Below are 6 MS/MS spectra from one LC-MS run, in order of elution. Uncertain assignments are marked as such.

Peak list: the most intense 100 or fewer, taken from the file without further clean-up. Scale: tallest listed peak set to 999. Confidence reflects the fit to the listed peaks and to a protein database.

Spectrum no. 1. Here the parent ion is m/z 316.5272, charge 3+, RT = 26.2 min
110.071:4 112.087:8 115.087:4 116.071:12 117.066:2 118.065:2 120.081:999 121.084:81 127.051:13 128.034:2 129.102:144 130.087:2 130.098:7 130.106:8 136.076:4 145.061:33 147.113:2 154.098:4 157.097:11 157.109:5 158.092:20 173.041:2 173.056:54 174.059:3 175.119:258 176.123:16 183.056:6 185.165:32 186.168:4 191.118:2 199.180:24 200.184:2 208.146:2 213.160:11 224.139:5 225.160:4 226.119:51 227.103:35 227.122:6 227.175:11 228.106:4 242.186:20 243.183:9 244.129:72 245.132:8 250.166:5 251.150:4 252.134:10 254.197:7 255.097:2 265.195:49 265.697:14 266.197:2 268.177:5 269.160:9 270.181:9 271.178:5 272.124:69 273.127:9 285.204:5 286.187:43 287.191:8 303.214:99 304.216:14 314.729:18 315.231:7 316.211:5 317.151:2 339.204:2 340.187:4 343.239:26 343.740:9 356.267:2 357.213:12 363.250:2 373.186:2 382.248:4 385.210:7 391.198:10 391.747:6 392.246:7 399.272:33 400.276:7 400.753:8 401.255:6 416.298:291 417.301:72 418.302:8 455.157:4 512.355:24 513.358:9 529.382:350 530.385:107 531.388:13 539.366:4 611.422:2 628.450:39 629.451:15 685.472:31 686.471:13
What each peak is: 112.087: imm. R-NH3 | 120.081: imm. F | 121.084: imm. F isotope | 129.102: internal GV-CO | 130.106: internal GV-CO isotope | 145.061: internal N[Deamidated]G-CO | 157.097: internal GV | 157.109: y_1-H2O | 158.092: y_1-NH3 | 173.056: internal N[Deamidated]G | 174.059: internal N[Deamidated]G isotope | 175.119: y_1 | 176.123: y_1 isotope | 185.165: internal VI-CO | 186.168: internal VI-CO isotope | 199.180: internal IL-CO | 200.184: internal IL-CO isotope | 213.160: internal VI | 227.175: internal IL | 242.186: internal LK | 265.195: y_4 2+ | 265.697: y_4 2+ isotope | 266.197: y_4 2+ 2nd isotope | 270.181: internal GVI | 272.124: internal N[Deamidated]GV | 273.127: internal N[Deamidated]GV isotope | 285.204: y_2-H2O | 286.187: y_2-NH3 | 287.191: y_2-NH3 isotope | 303.214: y_2 | 304.216: y_2 isotope | 314.729: y_5 2+ | 315.231: y_5 2+ isotope | 343.239: y_6 2+ | 343.740: y_6 2+ isotope | 385.210: internal N[Deamidated]GVI | 399.272: y_3-NH3 | 400.276: y_3-NH3 isotope | 400.753: y_7 2+ | 401.255: y_7 2+ isotope | 416.298: y_3 | 417.301: y_3 isotope | 418.302: y_3 2nd isotope | 512.355: y_4-NH3 | 513.358: y_4-NH3 isotope | 529.382: y_4 | 530.385: y_4 isotope | 531.388: y_4 2nd isotope | 611.422: y_5-NH3 | 628.450: y_5 | 629.451: y_5 isotope | 685.472: y_6 | 686.471: y_6 isotope
Plausible peptides:
1. FN[Deamidated]GVILKR, firm, 98%
Molecular formula: C44H74N12O11
Monoisotopic mass: 946.5600 Da

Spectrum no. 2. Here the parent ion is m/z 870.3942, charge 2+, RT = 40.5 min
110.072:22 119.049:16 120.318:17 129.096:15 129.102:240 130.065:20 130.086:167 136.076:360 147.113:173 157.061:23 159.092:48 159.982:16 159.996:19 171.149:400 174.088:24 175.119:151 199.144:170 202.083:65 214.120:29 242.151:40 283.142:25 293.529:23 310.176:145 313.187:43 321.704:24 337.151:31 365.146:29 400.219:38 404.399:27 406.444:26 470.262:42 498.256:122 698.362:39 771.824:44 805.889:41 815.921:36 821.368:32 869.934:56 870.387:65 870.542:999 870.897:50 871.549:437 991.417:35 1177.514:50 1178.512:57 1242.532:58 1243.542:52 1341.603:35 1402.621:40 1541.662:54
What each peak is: 129.102: y_1-H2O | 130.086: y_1-NH3 | 136.076: imm. Y | 147.113: y_1 | 159.092: imm. W | 171.149: a_2 | 174.088: internal NS-CO | 199.144: b_2 | 202.083: internal NS | 214.120: internal VN | 310.176: y_2 | 313.187: b_3 | 365.146: internal NSY | 400.219: b_4 | 498.256: y_4 | 1177.514: y_9 | 1178.512: y_9 isotope | 1242.532: b_10 | 1243.542: b_10 isotope | 1541.662: y_12
Plausible peptides:
1. VVNSYWLNEDSTYK with a sodium ion in place of a proton (+21.982 Da) (unlocalised), good, 90%

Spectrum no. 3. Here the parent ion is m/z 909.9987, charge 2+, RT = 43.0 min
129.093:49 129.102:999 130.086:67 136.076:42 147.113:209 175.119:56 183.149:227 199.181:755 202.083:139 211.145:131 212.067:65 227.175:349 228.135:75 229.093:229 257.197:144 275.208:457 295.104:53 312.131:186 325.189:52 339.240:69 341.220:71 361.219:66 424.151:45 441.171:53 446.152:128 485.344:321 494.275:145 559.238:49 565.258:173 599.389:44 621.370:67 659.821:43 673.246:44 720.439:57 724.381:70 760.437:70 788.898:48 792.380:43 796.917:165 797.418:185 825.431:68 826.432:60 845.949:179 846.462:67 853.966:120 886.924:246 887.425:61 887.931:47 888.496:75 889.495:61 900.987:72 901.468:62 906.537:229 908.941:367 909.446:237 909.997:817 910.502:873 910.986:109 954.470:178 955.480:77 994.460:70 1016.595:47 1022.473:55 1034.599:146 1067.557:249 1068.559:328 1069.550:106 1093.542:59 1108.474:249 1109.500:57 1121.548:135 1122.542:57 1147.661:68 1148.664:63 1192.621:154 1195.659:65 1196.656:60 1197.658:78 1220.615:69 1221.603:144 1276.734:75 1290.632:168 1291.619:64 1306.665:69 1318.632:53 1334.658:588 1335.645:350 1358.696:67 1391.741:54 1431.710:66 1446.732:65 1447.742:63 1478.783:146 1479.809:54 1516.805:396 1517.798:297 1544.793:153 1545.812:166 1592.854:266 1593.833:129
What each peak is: -
Plausible peptides: unidentified

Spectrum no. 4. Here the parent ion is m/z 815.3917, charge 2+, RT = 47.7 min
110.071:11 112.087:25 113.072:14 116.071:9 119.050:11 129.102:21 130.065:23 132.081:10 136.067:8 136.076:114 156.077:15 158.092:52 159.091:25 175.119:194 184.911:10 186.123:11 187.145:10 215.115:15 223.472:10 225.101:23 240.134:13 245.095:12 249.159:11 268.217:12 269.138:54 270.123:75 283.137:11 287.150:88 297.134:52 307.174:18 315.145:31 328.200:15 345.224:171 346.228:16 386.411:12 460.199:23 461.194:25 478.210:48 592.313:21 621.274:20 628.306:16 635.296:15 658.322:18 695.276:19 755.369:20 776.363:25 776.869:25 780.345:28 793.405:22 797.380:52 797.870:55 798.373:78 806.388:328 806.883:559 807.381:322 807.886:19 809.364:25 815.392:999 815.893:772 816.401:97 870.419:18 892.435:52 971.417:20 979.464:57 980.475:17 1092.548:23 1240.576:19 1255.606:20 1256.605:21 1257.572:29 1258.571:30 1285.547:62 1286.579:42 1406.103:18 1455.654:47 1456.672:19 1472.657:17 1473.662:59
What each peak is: -
Plausible peptides: not identified

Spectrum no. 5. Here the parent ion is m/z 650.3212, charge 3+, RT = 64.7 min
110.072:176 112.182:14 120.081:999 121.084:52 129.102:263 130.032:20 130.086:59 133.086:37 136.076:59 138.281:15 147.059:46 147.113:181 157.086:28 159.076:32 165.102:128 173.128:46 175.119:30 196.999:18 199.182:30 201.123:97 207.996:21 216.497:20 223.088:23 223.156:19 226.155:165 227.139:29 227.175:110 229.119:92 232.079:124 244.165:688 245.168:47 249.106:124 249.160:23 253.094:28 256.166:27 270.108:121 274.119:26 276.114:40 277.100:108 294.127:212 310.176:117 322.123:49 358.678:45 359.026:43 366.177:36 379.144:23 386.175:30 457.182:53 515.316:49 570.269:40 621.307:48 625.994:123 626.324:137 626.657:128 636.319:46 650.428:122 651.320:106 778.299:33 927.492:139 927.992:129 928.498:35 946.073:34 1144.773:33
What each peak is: 110.072: imm. H | 120.081: imm. F | 121.084: imm. F isotope | 129.102: y_1-H2O | 130.086: y_1-NH3 | 147.113: y_1 | 173.128: internal SL-CO | 199.182: internal LI-CO | 201.123: internal SL | 226.155: y_2-H2O | 227.139: y_2-NH3 | 227.175: internal LI | 229.119: internal ID | 244.165: y_2 | 245.168: y_2 isotope | 249.160: y_5-H2O 2+ | 253.094: internal DH | 294.127: a_2 | 322.123: b_2 | 366.177: internal DHI | 379.144: b_3 | 457.182: internal GFDH | 515.316: y_5 | 778.299: b_6
Plausible peptides:
1. FC[Propionamide]GFDHIDSLIDATVPK, tentative, 40%

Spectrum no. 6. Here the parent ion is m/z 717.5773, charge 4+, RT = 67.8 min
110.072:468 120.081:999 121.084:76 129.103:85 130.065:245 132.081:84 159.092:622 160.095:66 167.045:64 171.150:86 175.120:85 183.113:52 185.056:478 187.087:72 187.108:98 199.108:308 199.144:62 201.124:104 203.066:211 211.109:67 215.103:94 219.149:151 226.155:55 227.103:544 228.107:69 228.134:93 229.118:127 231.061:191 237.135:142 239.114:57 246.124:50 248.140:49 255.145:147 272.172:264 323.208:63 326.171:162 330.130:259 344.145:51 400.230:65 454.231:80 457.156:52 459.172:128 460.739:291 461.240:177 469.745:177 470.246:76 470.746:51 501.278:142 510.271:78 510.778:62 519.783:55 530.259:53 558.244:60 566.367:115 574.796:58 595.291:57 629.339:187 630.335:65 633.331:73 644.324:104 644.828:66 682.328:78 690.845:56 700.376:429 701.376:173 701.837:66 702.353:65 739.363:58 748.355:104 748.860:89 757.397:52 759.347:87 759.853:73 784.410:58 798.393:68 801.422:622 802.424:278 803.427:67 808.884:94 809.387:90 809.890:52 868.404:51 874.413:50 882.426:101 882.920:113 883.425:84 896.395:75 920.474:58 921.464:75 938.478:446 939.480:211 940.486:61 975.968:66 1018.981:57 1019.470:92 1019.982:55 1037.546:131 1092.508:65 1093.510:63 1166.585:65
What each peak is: 110.072: imm. H | 120.081: imm. F | 121.084: imm. F isotope | 159.092: imm. W | 160.095: imm. W isotope | 175.120: y_1 | 187.108: internal VD-CO | 199.108: internal PE-CO | 201.124: internal EV-CO | 203.066: a_2 | 211.109: internal EV-H2O | 215.103: internal VD | 227.103: internal PE | 228.107: internal PE isotope | 228.134: internal VQ | 229.118: internal EV | 231.061: b_2 | 237.135: internal VH | 239.114: internal HT | 255.145: y_2-NH3 | 272.172: y_2 | 326.171: internal PEV | 400.230: y_3 | 454.231: internal PEVQ | 457.156: b_4 | 460.739: y_8-H2O 2+ | 461.240: y_8-H2O 2+ isotope | 469.745: y_8 2+ | 470.246: y_8 2+ isotope | 470.746: y_8 2+ 2nd isotope | 501.278: y_4 | 510.271: y_9-H2O 2+ | 574.796: y_10-H2O 2+ | 629.339: y_5 | 633.331: y_11 2+ | 700.376: y_6 | 701.376: y_6 isotope | 701.837: y_12 2+ | 759.347: y_13 2+ | 759.853: y_13 2+ isotope | 801.422: y_7 | 802.424: y_7 isotope | 803.427: y_7 2nd isotope | 808.884: y_14 2+ | 809.387: y_14 2+ isotope | 809.890: y_14 2+ 2nd isotope | 882.426: y_15 2+ | 882.920: y_15 2+ isotope | 883.425: y_15 2+ 2nd isotope | 920.474: y_8-H2O | 921.464: y_8-NH3 | 938.478: y_8 | 939.480: y_8 isotope | 940.486: y_8 2nd isotope | 1018.981: y_17 2+ | 1037.546: y_9 | 1092.508: y_18 2+ | 1166.585: y_10
Plausible peptides:
1. DDPEVQFSWFVDDVEVHTAQTQPR with a sodium ion in place of a proton (+21.982 Da) (unlocalised), good, 90%

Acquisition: Organism(s): Arabidopsis thaliana. The study examines how abscisic acid signalling regulates mRNA translation efficiency in Arabidopsis through the RNA-binding proteins GRP7 and GRP8. In this proteomics part, FLAG-tagged ribosomal protein eL18 was immunoprecipitated from transgenic seedlings to identify ribosome-associated proteins, with wild-type Col-0 seedlings as the negative control. Anti-FLAG immunoprecipitation from three-day-old seedlings; elution in SDS buffer, Coomassie gel, in-gel DTT reduction, iodoacetamide alkylation, trypsin digestion, acetonitrile peptide extraction; nanoLC-MS/MS on Q Exactive. Sample details: material: seedlings, 3 days old; strain: Col-0; genotype: pACTIN2::FLAG-eL18y transgenic; extract: anti-FLAG immunoprecipitate; method: in-gel digest, nanoLC-MS/MS Q Exactive. Digestion was done with trypsin. Ion dissociation was performed by HCD.